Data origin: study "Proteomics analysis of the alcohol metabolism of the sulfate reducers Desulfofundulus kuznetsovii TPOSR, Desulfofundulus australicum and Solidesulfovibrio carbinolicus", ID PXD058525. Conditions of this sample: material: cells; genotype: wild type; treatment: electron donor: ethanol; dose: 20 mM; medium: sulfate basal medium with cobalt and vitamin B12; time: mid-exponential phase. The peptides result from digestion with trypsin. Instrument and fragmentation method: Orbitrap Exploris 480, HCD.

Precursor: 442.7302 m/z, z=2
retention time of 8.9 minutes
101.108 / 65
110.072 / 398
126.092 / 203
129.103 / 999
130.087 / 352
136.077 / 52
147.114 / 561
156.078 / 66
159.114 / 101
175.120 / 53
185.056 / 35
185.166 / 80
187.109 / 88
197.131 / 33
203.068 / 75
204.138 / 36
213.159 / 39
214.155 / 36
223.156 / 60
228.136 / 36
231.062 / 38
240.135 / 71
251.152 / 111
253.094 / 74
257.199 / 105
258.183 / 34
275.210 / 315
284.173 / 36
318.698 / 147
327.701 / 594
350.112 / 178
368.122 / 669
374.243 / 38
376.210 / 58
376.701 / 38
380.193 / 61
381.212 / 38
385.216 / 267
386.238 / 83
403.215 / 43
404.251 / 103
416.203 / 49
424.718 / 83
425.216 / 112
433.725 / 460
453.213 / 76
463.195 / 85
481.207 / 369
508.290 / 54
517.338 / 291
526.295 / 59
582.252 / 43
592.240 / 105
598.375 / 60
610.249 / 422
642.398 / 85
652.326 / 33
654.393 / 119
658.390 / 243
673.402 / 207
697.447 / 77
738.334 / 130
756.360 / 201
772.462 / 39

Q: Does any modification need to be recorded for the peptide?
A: No.

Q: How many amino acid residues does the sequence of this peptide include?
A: Residue count: 7.

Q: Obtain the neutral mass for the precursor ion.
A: By the relation M = (m/z − 1.00728) × 2, M is 883.446 Da.

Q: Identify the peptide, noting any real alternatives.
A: DDHLEKK [99%]

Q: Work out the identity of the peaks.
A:
m/z 147.114: y1
m/z 275.210: y2
m/z 404.251: y3
m/z 517.338: y4
m/z 654.393: y5
m/z 327.701: y5++
m/z 385.216: y6++
m/z 231.062: b2
m/z 368.122: b3
m/z 481.207: b4
m/z 610.249: b5
m/z 129.103: y1-H2O
m/z 130.087: y1-NH3
m/z 257.199: y2-H2O
m/z 258.183: y2-NH3
m/z 386.238: y3-H2O
m/z 318.698: y5-H2O++
m/z 376.210: y6-H2O++
m/z 376.701: y6-NH3++
m/z 350.112: b3-H2O
m/z 463.195: b4-H2O
m/z 592.240: b5-H2O
m/z 203.068: a2
m/z 453.213: a4
m/z 582.252: a5
m/z 433.725: p-H2O++
m/z 223.156: int(HL-CO)
m/z 251.152: int(HL)
m/z 253.094: int(DH)
m/z 380.193: int(HLE)
m/z 508.290: int(HLEK)
m/z 101.108: K immonium
m/z 110.072: H immonium

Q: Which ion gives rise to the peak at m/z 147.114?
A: m/z 147.114 is assigned as y1, that is, the last residue (K), charge 1+.